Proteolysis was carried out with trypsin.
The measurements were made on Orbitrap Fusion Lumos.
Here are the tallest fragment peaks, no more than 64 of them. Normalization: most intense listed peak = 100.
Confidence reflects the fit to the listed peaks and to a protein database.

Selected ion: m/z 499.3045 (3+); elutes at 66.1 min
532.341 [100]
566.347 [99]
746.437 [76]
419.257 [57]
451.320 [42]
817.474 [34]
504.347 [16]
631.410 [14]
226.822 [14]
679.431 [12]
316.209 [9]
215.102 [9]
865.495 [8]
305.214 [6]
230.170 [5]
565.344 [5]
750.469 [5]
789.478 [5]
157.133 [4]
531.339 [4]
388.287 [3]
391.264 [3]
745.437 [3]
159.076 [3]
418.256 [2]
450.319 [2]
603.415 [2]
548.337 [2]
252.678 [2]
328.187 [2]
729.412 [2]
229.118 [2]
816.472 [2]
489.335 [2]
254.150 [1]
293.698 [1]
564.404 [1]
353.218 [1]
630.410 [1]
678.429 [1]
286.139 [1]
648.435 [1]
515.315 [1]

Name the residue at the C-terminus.
Residue: lysine (K).

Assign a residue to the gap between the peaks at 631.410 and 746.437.
A gap of 115.027 fits aspartate (D), residue mass 115.027.

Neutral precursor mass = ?
1494.892 Da, the result of (m/z minus 1.00728) times 3.

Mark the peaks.
b2 532.341; y2 566.347; b4 746.437; b1 419.257; y1 451.320; b5 817.474; a2 504.347; b3 631.410; y3 679.431; VD internal 215.102; y5 865.495; tag ion 305.214; y4 750.469; a5 789.478; a1 391.264; a3 603.415; y2-H2O 548.337; IVD internal 328.187; b4-NH3 729.412; ID internal 229.118; VDA internal 286.139; b2-NH3 515.315

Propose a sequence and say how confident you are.
(tmtpro)-NIVDAIDK(tmtpro)
Estimated confidence: 99%

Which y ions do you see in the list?
y1, y2, y3, y4 and y5.

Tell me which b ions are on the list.
b1, b2, b3, b4 and b5.

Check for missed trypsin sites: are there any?
No site was missed.